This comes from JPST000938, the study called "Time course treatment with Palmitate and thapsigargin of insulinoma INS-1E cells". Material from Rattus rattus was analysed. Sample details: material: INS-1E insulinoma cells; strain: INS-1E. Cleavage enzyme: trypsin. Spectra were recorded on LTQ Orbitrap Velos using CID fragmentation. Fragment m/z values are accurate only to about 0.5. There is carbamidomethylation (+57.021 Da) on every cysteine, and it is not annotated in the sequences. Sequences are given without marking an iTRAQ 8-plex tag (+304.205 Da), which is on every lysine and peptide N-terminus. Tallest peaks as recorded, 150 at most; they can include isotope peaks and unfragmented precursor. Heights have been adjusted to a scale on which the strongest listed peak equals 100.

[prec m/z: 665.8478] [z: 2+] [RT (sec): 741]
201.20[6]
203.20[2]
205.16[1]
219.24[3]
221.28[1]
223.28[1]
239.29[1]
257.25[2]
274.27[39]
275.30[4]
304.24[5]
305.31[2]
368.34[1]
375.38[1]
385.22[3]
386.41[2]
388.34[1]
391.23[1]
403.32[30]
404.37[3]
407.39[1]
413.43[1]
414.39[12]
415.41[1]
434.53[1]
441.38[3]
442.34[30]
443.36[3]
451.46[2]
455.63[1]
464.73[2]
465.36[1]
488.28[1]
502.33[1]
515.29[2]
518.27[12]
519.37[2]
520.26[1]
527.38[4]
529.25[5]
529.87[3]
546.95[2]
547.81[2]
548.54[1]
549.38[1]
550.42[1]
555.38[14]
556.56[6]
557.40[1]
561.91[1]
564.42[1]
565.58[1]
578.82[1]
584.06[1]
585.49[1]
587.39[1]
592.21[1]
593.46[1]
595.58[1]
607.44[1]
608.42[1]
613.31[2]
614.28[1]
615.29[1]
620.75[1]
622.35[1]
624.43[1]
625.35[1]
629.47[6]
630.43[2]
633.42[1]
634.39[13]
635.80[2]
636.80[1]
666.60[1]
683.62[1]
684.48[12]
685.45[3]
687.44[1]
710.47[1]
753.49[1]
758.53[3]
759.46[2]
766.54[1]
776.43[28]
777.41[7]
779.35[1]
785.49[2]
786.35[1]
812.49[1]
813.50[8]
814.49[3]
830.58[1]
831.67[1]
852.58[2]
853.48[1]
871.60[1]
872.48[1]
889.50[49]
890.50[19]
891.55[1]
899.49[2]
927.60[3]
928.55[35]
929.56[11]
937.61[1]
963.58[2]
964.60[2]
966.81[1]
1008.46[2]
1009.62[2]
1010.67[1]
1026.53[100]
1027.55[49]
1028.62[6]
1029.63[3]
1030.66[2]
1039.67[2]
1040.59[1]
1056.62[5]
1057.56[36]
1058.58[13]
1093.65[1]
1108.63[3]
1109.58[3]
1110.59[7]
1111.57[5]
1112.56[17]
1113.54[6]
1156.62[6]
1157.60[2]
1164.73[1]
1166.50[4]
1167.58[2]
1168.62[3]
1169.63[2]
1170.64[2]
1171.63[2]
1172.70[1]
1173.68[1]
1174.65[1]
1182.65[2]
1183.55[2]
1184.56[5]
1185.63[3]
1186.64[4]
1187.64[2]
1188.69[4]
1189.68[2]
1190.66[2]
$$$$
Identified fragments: y2 +VR at 274.27 | y3 +E at 403.32 | y4 +D at 518.27 | y6 +EE at 776.43 | y7 +I at 889.50 | b1 +H at 442.34 | b2 +I at 555.38 | b3 +E at 684.48 | b4 +E at 813.50 | b5 +D at 928.55 | b6 +E at 1057.56 | b7 +V at 1156.62 | y2-NH3 at 257.25 | y3-H2O at 385.22 | a1 at 414.39 | a2 at 527.38 | y3 iso1 at 404.37 | b1 iso1 at 443.36 | y4 iso1 at 519.37 | b2 iso1 at 556.56 | b3 iso1 at 685.45 | y6 iso1 at 777.41 | b4 iso1 at 814.49 | y7 iso1 at 890.50 | b5 iso1 at 929.56 | b6 iso1 at 1058.58 | b7 iso1 at 1157.60
Suggested sequence: HIEEDEVR
Chance of being right: 99%
Formula: C49[13C]7H91N16[15N]O20
Bond coverage: 7 of 7
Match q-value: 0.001
Stretches of unproven order: none